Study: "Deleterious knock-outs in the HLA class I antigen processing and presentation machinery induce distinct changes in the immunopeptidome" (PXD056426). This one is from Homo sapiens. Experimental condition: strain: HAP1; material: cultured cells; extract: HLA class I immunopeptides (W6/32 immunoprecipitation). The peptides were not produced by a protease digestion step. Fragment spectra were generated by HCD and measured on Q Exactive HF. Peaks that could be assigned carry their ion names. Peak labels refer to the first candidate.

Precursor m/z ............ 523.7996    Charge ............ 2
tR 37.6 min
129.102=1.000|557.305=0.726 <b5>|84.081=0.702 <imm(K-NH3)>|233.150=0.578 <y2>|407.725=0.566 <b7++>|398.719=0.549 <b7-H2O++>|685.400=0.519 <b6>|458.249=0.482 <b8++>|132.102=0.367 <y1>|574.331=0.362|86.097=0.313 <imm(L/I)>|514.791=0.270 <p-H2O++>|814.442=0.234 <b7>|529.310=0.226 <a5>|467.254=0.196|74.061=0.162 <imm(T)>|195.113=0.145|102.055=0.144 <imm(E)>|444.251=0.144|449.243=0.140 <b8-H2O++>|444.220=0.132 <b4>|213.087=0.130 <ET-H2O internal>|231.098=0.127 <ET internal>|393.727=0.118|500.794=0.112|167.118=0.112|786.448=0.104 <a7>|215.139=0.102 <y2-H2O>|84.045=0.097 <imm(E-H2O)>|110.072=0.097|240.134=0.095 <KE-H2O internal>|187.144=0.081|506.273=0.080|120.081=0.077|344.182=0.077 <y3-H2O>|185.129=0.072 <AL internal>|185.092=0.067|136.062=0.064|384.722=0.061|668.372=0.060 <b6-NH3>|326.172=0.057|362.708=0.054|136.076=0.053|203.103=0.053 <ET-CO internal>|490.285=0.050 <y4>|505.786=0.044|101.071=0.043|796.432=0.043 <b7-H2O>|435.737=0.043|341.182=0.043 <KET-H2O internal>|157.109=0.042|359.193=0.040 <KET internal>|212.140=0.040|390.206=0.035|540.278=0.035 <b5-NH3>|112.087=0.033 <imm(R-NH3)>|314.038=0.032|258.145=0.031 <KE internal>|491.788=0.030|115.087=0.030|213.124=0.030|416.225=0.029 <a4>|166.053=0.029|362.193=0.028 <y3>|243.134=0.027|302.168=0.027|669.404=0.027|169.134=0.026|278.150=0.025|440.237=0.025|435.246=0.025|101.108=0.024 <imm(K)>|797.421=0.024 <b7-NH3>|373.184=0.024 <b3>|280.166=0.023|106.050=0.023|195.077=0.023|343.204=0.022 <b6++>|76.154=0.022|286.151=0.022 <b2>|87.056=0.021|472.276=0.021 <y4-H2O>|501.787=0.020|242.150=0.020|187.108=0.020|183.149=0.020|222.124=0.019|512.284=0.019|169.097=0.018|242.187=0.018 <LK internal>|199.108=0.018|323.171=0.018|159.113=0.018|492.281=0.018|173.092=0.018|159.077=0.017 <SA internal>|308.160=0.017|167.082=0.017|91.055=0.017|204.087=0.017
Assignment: RESALKETL
Match probability: 99%
Formula: C44H79N13O16
Calculated mass: 1045.5768 Da
Error: +7.5 ppm
Explained intensity: 66%
Backbone bonds with an ion: 7 of 8
Protein match: Bromodomain adjacent to zinc finger domain protein 1A (BAZ1A, Q9NRL2)
Position in protein: 914-922
Organism: Homo sapiens
Precursor neutral mass: 1045.585 Da
Stretches of unproven order: R1-E2